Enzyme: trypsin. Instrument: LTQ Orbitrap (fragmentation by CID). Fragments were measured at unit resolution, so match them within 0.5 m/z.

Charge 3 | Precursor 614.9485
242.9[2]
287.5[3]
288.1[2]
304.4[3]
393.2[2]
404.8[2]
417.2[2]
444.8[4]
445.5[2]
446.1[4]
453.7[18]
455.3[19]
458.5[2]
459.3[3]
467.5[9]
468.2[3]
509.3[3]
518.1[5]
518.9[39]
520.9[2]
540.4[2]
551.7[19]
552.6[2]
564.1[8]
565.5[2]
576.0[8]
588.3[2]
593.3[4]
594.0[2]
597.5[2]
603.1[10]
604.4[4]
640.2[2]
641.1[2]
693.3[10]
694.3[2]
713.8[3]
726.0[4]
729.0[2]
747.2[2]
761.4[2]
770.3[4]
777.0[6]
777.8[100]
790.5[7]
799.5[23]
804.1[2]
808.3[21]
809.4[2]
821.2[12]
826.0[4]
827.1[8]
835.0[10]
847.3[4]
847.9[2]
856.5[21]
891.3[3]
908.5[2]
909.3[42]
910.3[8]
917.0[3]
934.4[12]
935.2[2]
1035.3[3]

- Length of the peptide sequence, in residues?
  The peptide has 15 residues.

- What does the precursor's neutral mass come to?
  From (m/z − 1.00728) × 3 we get 1841.824 Da.

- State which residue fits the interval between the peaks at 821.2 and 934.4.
  Gap of 113.2 observed, consistent with residue mass 113.1 for leucine or isoleucine (L/I).

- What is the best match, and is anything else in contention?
  MNFKDQGITDEM[+15.9949]LER
Confidence: 0.99

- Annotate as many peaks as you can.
  417.2 y(3), 455.3 y(7)++, 467.5 b(8)++, 518.1 b(9)++, 564.1 y(4), 604.4 y(10)++, 640.2 b(11)++, 693.3 y(5), 694.3 y(5) 13C, 713.8 b(12)++, 726.0 y(12)++, 770.3 b(13)++, 799.5 y(13)++, 808.3 y(6), 809.4 y(6) 13C, 821.2 b(7), 835.0 b(14)++, 856.5 y(14)++, 891.3 y(7)-H2O, 909.3 y(7), 910.3 y(7) 13C, 934.4 b(8), 935.2 b(8) 13C

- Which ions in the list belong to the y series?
  y3, y4, y5, y6, y7, y10, y12, y13 and y14.

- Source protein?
  Aldehyde-alcohol dehydrogenase (C8U37_1337, A0A2T5I843), residues 816 to 830.

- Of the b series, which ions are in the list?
  b7, b8, b9, b11, b12, b13 and b14.